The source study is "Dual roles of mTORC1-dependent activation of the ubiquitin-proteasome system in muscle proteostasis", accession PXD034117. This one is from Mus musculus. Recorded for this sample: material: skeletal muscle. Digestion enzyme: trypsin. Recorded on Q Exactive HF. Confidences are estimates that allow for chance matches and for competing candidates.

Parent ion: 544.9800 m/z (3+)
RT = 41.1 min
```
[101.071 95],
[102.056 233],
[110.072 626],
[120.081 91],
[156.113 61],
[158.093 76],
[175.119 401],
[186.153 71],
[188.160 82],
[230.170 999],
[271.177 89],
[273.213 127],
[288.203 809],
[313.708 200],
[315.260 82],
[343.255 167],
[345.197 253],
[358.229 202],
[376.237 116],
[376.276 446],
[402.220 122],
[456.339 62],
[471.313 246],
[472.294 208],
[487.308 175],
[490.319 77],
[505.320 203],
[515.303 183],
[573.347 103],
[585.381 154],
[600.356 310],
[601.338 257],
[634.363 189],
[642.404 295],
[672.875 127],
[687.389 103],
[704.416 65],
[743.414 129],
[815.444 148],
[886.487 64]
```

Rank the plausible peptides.
[TMT6plex]-QLESQALEEK[TMT6plex] - near certain

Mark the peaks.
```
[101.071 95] [Q immonium],
[102.056 233] [E immonium],
[110.072 626] [unassigned],
[120.081 91] [unassigned],
[156.113 61] [unassigned],
[158.093 76] [unassigned],
[175.119 401] [unassigned],
[186.153 71] [unassigned],
[188.160 82] [unassigned],
[230.170 999] [cleaved tag],
[271.177 89] [unassigned],
[273.213 127] [unassigned],
[288.203 809] [unassigned],
[313.708 200] [unassigned],
[315.260 82] [unassigned],
[343.255 167] [unassigned],
[345.197 253] [y7^3+],
[358.229 202] [b1],
[376.237 116] [unassigned],
[376.276 446] [y1],
[402.220 122] [unassigned],
[456.339 62] [unassigned],
[471.313 246] [b2],
[472.294 208] [unassigned],
[487.308 175] [y2-18],
[490.319 77] [unassigned],
[505.320 203] [y2],
[515.303 183] [unassigned],
[573.347 103] [unassigned],
[585.381 154] [unassigned],
[600.356 310] [b3],
[601.338 257] [unassigned],
[634.363 189] [y3],
[642.404 295] [unassigned],
[672.875 127] [unassigned],
[687.389 103] [b4],
[704.416 65] [unassigned],
[743.414 129] [unassigned],
[815.444 148] [b5],
[886.487 64] [b6]
```